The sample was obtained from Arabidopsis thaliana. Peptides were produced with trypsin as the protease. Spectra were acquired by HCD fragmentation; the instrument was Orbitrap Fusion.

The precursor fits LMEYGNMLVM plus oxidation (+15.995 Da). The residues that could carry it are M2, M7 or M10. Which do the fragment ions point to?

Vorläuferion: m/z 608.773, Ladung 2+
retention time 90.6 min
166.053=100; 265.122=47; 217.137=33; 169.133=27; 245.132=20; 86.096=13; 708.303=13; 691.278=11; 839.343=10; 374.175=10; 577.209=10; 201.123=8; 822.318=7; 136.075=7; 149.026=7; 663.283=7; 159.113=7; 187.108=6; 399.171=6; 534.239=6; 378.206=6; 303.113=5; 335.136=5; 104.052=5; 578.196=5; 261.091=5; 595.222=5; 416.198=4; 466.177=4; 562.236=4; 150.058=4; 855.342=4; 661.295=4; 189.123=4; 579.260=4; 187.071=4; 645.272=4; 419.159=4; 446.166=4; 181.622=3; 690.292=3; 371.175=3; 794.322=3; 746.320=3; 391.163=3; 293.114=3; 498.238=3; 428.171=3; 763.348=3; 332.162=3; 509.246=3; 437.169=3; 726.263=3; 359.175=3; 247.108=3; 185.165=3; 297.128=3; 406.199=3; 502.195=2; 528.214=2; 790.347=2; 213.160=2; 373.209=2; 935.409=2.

Fits M10, not M7: y1 at 166.053, y2 at 265.122 and b7 at 839.343. Checked against y1 at 166.053, b2 at 245.132 and y2 at 265.122: M10 fits, no fit for M2. It is on M10, making the peptide LMEYGNMLVM[+15.9949].

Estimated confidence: confident
What each peak is: 86.096 is imm L/I; 104.052 is imm M; 136.075 is imm Y; 166.053 is y1; 185.165 is LV-CO internal; 201.123 is y2-CH4SO; 213.160 is LV internal; 217.137 is a2; 245.132 is b2; 261.091 is ME internal; 265.122 is y2; 293.114 is EY internal; 303.113 is GNM internal; 335.136 is YGN internal; 359.175 is NML internal; 374.175 is b3; 378.206 is y3; 416.198 is GNML internal; 466.177 is YGNM internal; 509.246 is y4; 663.283 is y6-NH3; 690.292 is b6-H2O; 691.278 is b6-NH3; 708.303 is b6; 822.318 is b7-NH3; 839.343 is b7; 935.409 is b8-NH3